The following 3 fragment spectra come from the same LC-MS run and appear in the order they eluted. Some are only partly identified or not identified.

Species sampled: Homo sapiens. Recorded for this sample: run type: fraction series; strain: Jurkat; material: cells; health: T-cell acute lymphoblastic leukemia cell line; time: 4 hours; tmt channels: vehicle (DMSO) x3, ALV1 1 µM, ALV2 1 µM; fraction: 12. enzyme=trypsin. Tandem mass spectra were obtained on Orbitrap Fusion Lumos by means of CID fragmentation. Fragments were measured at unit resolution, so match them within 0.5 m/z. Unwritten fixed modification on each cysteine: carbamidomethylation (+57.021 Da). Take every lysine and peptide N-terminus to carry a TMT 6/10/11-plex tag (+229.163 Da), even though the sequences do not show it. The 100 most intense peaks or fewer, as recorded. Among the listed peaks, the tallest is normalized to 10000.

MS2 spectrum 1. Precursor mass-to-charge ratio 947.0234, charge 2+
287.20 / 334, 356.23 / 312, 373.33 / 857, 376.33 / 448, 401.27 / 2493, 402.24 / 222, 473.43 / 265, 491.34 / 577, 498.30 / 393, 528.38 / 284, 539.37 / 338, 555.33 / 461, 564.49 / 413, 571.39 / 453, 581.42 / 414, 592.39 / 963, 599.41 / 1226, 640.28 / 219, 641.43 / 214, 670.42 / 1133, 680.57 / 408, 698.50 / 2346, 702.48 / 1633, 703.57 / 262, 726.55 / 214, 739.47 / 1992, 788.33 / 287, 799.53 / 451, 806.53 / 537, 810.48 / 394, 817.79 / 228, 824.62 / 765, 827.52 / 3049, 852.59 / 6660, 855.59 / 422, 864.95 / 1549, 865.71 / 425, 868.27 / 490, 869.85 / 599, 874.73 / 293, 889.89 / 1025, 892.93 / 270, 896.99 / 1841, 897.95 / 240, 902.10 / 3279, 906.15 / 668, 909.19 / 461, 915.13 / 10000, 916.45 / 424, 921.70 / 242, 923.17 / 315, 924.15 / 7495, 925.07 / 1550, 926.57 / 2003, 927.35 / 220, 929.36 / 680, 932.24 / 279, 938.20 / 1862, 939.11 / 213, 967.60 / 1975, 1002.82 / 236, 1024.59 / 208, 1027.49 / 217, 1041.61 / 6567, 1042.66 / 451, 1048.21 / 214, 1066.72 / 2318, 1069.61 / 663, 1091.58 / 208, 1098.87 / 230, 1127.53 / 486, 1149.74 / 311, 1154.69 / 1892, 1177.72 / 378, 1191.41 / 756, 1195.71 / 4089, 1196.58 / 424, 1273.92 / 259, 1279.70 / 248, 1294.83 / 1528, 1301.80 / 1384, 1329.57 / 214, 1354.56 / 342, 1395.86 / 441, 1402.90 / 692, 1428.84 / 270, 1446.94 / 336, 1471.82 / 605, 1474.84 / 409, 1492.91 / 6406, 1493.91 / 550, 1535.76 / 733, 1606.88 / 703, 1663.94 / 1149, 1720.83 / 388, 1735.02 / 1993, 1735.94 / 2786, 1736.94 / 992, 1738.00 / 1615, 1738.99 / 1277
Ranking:
  GNPTVEVDLFTS(+27.99)K | 90%
Modifications: formylation on S12; Error: +1.4 ppm; Intensity explained: 52%; Precursor neutral mass: 1892.032 Da
Ion assignments: b1+ (287.20) | a2+ (373.33) | y1+ (376.33) | b2+ (401.27) | b2+ M+1 (402.24) | y2-H2O+ (473.43) | y2+ (491.34) | b3+ (498.30) | a4+ (571.39) | b4-H2O+ (581.42) | y3+ (592.39) | b4+ (599.41) | a5+ (670.42) | b5-H2O+ (680.57) | b5+ (698.50) | y4+ (739.47) | a6+ (799.53) | b6-NH3+ (810.48) | b6+ (827.52) | y5+ (852.59) | b7+ (926.57) | p-H2O++ (938.20) | y6+ (967.60) | b8-NH3+ (1024.59) | b8+ (1041.61) | b8+ M+1 (1042.66) | y7+ (1066.72) | b9+ (1154.69) | y8-H2O+ (1177.72) | y8+ (1195.71) | y8+ M+1 (1196.58) | y9+ (1294.83) | b10+ (1301.80) | y10+ (1395.86) | b11+ (1402.90) | y11-H2O+ (1474.84) | y11+ (1492.91) | y11+ M+1 (1493.91) | y12+ (1606.88)

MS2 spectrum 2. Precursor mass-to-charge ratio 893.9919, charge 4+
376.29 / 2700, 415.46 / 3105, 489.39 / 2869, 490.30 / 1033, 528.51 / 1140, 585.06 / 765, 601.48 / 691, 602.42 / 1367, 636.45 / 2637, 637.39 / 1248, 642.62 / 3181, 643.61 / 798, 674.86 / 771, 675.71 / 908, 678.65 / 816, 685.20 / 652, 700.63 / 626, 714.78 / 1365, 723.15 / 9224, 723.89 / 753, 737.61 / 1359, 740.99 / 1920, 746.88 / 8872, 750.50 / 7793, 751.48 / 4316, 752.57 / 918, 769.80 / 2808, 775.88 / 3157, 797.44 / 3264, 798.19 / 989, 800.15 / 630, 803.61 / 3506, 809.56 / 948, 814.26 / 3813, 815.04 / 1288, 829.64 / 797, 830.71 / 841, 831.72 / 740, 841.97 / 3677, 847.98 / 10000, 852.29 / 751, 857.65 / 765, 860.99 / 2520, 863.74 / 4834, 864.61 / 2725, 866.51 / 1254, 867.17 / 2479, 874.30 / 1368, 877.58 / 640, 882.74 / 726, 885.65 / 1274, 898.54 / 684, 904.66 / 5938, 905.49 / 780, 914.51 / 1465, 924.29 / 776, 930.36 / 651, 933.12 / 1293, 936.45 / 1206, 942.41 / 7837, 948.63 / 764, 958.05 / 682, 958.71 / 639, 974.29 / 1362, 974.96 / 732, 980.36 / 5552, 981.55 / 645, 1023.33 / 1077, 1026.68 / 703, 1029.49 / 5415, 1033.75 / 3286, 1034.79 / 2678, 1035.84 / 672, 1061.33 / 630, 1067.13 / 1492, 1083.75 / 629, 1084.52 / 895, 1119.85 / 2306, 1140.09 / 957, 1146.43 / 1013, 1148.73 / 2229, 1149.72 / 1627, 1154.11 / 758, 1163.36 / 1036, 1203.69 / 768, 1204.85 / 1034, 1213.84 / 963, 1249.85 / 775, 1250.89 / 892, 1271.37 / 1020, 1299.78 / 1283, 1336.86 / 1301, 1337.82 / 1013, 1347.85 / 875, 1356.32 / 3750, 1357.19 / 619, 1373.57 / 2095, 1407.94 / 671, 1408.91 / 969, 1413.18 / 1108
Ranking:
  KIEPELDGSAQVTSHDASTN(+0.98)GLINFIK | 60%
  KIEPELDGSAQVTSHDASTNGLIN(+0.98)FIK | 30%
Precursor neutral mass: 3571.938 Da
Ion assignments, taking the likeliest candidate: y1+ (376.29) | b3++ (415.46) | y2+ (489.39) | y2+ M+1 (490.30) | b5++ (528.51) | b6++ (585.06) | y3+ (636.45) | y3+ M+1 (637.39) | b7++ (642.62) | b2+ (700.63) | y4+ (750.50) | y4+ M+1 (751.48) | b11++ (814.26) | b3+ (829.64) | y13++ (830.71) | b12++ or y5+ (863.74) | y14++ (874.30) | b13++ (914.51) | b14-H2O++ (948.63) | y16++ (974.29) | y7+ (1033.75) | y7+ M+1 (1034.79) | b16++ (1083.75) | y8+ (1148.73) | y8+ M+1 (1149.72) | y9+ (1249.85) | y10+ (1336.86) | y10+ M+1 (1337.82) | y11+ (1407.94)

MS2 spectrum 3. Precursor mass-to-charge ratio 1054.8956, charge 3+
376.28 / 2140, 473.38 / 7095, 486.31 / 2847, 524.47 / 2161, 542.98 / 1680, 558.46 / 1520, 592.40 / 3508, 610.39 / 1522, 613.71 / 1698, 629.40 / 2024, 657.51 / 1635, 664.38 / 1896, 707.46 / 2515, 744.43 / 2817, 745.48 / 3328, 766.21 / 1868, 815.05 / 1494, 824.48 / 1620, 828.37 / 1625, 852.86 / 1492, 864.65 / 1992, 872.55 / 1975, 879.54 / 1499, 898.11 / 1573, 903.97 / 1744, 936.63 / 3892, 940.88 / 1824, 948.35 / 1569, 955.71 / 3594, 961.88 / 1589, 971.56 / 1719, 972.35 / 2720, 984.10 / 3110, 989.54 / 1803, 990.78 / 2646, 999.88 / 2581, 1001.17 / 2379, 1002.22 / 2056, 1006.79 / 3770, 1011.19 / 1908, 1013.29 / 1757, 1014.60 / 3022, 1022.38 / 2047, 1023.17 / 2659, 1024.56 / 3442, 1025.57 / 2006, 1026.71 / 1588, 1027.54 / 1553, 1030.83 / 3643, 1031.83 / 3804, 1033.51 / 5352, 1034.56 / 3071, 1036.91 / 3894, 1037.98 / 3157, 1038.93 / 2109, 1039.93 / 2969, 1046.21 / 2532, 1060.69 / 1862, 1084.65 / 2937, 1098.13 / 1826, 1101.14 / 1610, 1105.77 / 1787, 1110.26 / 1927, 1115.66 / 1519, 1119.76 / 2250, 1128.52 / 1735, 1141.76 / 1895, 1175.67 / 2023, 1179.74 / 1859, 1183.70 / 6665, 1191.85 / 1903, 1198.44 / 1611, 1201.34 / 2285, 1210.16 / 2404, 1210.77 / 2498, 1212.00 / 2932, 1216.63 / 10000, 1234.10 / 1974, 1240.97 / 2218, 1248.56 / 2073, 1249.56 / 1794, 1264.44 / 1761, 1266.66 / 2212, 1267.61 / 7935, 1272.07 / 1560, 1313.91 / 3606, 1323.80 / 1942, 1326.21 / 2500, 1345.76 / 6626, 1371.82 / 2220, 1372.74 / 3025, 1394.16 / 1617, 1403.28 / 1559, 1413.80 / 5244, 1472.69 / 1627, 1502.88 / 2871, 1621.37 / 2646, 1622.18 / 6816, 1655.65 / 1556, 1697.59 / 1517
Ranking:
  QTVADQVLVGSYCVFSNQ(+0.98)GGLVHPK | 55%
  QTVADQVLVGSYCVFSN(+0.98)QGGLVHPK | 40%
Precursor neutral mass: 3161.665 Da
Ion assignments, taking the likeliest candidate: y1+ (376.28) | y2+ (473.38) | b3+ or y13+++ (558.46) | y3-H2O+ (592.40) | y3+ (610.39) | b4+ (629.40) | y11++ (707.46) | b5+ (744.43) | b6+ (872.55) | y6+ (879.54) | y7+ (936.63) | b7+ (971.56) | y16++ (990.78) | b8+ (1084.65) | y9+ (1179.74) | b9+ (1183.70) | y20++ (1210.16) | y10+ (1266.66) | y21++ (1267.61) | b23++ (1345.76) | b24++ or y24-H2O++ (1394.16) | y24++ (1403.28) | y11+ (1413.80)